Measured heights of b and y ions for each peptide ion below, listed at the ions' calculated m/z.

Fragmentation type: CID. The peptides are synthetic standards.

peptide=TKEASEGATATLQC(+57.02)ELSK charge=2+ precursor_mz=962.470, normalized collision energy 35
347.229|7 (y3),
359.193|9 (b3),
430.230|13 (b4),
438.209|2 (b9(2+)),
473.727|3 (b10(2+)),
476.271|3 (y4),
517.262|12 (b5),
524.251|3 (b11(2+)),
525.268|2 (y9(2+)),
611.311|5 (y11(2+)),
636.302|36 (y5),
639.822|4 (y12(2+)),
646.304|29 (b6),
703.326|20 (b7),
704.343|4 (y13(2+)),
724.838|1 (b14(2+)),
764.361|47 (y6),
774.363|39 (b8),
783.377|4 (y15(2+)),
845.901|5 (b16(2+)),
875.411|30 (b9),
877.445|42 (y7),
889.417|9 (b17(2+)),
911.946|9 (y17(2+)),
946.448|61 (b10),
978.492|64 (y8),
1047.495|17 (b11),
1049.530|66 (y9),
1150.577|77 (y10),
1160.579|28 (b12),
1221.614|30 (y11),
1278.636|100 (y12),
1288.638|28 (b13),
1407.678|24 (y13),
1494.710|30 (y14),
1565.748|31 (y15),
1577.711|10 (b15),
1690.795|10 (b16),
1694.790|24 (y16),
1777.827|4 (b17)

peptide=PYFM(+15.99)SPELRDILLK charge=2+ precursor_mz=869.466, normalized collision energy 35
260.197|8 (y2),
261.123|9 (b2),
373.281|16 (y3),
408.192|14 (b3),
486.365|39 (y4),
500.314|3 (y8(2+)),
555.227|14 (b4),
569.273|7 (b9(2+)),
592.356|4 (y10(2+)),
601.392|5 (y5),
626.787|28 (b10(2+)),
642.259|13 (b5),
665.874|6 (y11(2+)),
683.329|53 (b11(2+)),
739.408|100 (y12(2+)),
739.871|100 (b12(2+)),
757.493|14 (y6),
796.413|49 (b13(2+)),
820.939|17 (y13(2+)),
870.577|1 (y7),
981.439|7 (b8),
999.620|5 (y8),
1096.672|47 (y9),
1137.540|8 (b9),
1183.704|24 (y10),
1252.567|43 (b10),
1330.740|8 (y11),
1365.651|25 (b11),
1477.808|8 (y12),
1478.735|52 (b12),
1591.819|21 (b13),
1640.872|1 (y13)

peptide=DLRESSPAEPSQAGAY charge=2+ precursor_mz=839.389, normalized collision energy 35
253.118|1 (y2),
310.140|1 (y3),
381.177|2 (y4),
385.219|2 (b3),
493.233|1 (b9(2+)),
509.235|1 (y5),
514.262|2 (b4),
541.759|1 (b10(2+)),
585.275|1 (b11(2+)),
596.267|1 (y6),
601.294|5 (b5),
649.305|1 (b12(2+)),
684.823|8 (b13(2+)),
688.326|26 (b6),
693.320|88 (y7),
713.334|7 (b14(2+)),
725.334|4 (y14(2+)),
748.852|45 (b15(2+)),
781.876|4 (y15(2+)),
785.379|2 (b7),
822.363|11 (y8),
856.416|9 (b8),
893.400|1 (y9),
985.458|100 (b9),
990.453|27 (y10),
1077.485|5 (y11),
1082.511|1 (b10),
1164.517|2 (y12),
1169.543|2 (b11),
1293.559|1 (y13),
1297.602|5 (b12),
1368.639|5 (b13),
1425.661|1 (b14),
1449.661|1 (y14),
1496.698|1 (b15)

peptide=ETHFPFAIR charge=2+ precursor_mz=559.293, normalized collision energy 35
175.119|3 (y1),
231.098|1 (b2),
258.116|1 (b4(2+)),
288.203|3 (y2),
302.184|1 (y5(2+)),
359.240|2 (y3),
368.156|9 (b3),
375.719|1 (y6(2+)),
380.177|1 (b6(2+)),
415.695|1 (b7(2+)),
444.248|71 (y7(2+)),
472.237|1 (b8(2+)),
494.772|18 (y8(2+)),
506.309|3 (y4),
515.225|19 (b4),
603.361|100 (y5),
612.278|1 (b5),
750.430|32 (y6),
759.346|1 (b6),
830.383|1 (b7),
887.489|3 (y7),
943.467|2 (b8),
988.536|1 (y8)